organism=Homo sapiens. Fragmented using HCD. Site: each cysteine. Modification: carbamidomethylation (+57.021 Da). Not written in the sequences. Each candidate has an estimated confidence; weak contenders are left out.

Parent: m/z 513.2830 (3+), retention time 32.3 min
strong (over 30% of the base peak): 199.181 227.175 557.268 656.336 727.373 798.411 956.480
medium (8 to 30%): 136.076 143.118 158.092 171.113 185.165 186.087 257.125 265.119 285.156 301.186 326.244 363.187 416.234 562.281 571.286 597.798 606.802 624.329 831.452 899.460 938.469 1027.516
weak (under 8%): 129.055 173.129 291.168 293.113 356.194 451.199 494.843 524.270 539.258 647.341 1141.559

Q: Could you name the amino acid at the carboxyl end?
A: Residue: lysine (K).

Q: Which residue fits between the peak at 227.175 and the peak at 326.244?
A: Difference 99.069, in line with valine (V) (residue mass 99.068).

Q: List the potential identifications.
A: LLVANAGTAAVGHTDK (confidence 99%)

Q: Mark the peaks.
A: 143.118 -> internal VA-CO | 158.092 -> internal AN-CO | 171.113 -> internal VA | 186.087 -> internal AN | 199.181 -> a2 | 227.175 -> b2 | 257.125 -> internal ANA | 285.156 -> internal VAN | 326.244 -> b3 | 356.194 -> internal VANA | 363.187 -> y3 | 539.258 -> y5-H2O | 557.268 -> y5 | 562.281 -> y12-H2O^2+ | 571.286 -> y12^2+ | 597.798 -> y13-H2O^2+ | 606.802 -> y13^2+ | 656.336 -> y6 | 727.373 -> y7 | 798.411 -> y8 | 899.460 -> y9 | 938.469 -> y10-H2O | 956.480 -> y10 | 1027.516 -> y11 | 1141.559 -> y12

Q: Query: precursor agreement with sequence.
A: m/z calculated: 513.2826. Resulting error: +0.8 ppm.

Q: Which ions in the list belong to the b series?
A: b2 and b3.